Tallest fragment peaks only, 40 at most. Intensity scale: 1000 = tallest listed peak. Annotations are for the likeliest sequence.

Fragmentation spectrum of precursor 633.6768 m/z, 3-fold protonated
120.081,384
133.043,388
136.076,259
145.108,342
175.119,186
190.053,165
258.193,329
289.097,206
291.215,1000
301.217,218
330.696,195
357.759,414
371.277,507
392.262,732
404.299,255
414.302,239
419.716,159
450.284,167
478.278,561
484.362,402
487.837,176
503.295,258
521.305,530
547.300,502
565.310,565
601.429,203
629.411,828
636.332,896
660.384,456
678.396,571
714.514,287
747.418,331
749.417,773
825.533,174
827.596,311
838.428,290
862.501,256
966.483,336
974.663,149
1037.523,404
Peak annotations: 291.215 y1, 392.262 y2, 521.305 y3, 636.332 y4, 749.417 y5, 862.501 y6, 478.278 b3, 565.310 b4, 678.396 b5, 838.428 b6, 966.483 b7, 1037.523 b8, 503.295 y3-H2O, 547.300 b4-H2O, 660.384 b5-H2O, 450.284 a3, 289.097 int C[+57.0215]Q, 133.043 imm(C(cam)), 136.076 imm(Y), 145.108 tag ion
Possible peptides:
#1 [+144.1021]-YGISLC[+57.0215]QAILDETK[+144.1021] | very high
PTMs: an iTRAQ 4-plex tag on the N-terminus, carbamidomethylation on C6 and an iTRAQ 4-plex tag on K14; Calculated mass: 1898.0063 Da; Explained intensity: 62%; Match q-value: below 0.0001

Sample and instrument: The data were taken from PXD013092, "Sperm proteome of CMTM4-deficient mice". This one is from Mus musculus. Recorded for this sample: material: sperm; itraq mix: Cmtm4 knockout and wild type. Proteins were digested with trypsin. Recorded on Q Exactive.